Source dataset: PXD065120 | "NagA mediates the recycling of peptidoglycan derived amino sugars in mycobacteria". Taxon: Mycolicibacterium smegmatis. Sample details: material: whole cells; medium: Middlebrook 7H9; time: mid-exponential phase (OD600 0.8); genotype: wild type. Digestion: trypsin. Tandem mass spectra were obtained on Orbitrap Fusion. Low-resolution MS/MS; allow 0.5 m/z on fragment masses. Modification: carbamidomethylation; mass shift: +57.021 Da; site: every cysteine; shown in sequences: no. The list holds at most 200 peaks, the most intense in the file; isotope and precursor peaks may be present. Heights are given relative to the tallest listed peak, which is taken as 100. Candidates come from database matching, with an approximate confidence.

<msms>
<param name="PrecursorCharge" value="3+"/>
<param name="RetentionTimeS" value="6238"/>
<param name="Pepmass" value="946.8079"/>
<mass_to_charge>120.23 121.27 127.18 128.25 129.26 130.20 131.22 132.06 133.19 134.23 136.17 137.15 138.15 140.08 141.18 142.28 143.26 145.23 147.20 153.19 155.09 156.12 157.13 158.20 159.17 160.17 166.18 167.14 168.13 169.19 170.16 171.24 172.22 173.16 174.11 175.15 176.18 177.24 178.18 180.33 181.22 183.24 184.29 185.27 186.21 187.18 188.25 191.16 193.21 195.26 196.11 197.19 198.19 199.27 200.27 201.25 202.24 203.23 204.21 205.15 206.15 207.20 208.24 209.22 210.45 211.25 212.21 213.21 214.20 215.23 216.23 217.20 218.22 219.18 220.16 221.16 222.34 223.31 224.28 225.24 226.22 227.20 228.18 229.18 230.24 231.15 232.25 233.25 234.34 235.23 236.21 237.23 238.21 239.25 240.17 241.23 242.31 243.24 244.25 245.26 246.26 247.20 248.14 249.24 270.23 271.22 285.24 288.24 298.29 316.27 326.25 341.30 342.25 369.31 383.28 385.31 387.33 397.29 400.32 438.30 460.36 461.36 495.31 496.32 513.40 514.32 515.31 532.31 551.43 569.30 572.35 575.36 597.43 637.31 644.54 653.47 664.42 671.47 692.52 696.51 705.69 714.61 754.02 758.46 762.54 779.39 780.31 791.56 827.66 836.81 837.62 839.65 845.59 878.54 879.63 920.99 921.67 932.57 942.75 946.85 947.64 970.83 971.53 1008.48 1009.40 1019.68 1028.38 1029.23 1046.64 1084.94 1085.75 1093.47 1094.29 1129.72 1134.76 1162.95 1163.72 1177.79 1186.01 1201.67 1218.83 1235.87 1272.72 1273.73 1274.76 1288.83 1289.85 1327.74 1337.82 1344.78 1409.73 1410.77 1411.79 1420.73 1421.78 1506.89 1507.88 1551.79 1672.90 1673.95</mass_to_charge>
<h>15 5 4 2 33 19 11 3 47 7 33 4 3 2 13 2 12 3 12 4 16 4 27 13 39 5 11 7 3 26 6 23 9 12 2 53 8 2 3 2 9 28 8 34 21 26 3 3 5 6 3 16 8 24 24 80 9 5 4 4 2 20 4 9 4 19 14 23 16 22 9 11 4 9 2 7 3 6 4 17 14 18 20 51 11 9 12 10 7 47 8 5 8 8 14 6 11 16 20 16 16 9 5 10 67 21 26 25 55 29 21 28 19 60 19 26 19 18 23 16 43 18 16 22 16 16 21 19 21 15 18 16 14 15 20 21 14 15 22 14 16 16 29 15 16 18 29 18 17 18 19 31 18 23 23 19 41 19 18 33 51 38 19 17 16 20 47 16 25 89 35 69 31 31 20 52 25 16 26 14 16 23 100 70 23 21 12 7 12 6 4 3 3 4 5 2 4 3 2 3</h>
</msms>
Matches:
1. DLSAQGVLDVYGNPHPEVAAMVDTLAR	very strong, 99%
Modified residues: none; Calculated monoisotopic mass: 2837.4018 Da; Explained intensity: 29%; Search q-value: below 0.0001; Protein match: ESX-1 secretion-associated protein EspG1 (espG1, A0QNI7); Organism: Mycolicibacterium smegmatis; Order not fixed by the main ion series: D1-L2, G12-N13, P16-E17, V18-V22
Identified fragments: y1 at 175.15; y2 at 246.26; y3++ at 180.33; y4 at 460.36; y5 at 575.36; y10 at 1046.64; y12 at 1272.72; y13 at 1409.73; y13++ at 705.69; y14 at 1506.89; y14++ at 754.02; y16++ at 839.65; y17++ at 920.99; y18++ at 970.83; y19++ at 1028.38; y20++ at 1084.94; y22++ at 1162.95; b2 at 229.18; b3 at 316.27; b4 at 387.33; b5 at 515.31; b6 at 572.35; b7 at 671.47; y1-H2O at 157.13; y2-H2O at 228.18; y3-H2O at 341.30; b12-NH3 at 1201.67; a2 at 201.25; a3 or y5++ at 288.24; Y immonium at 136.17; y4 isotope at 461.36; y12 isotope at 1273.73; y13 isotope at 1410.77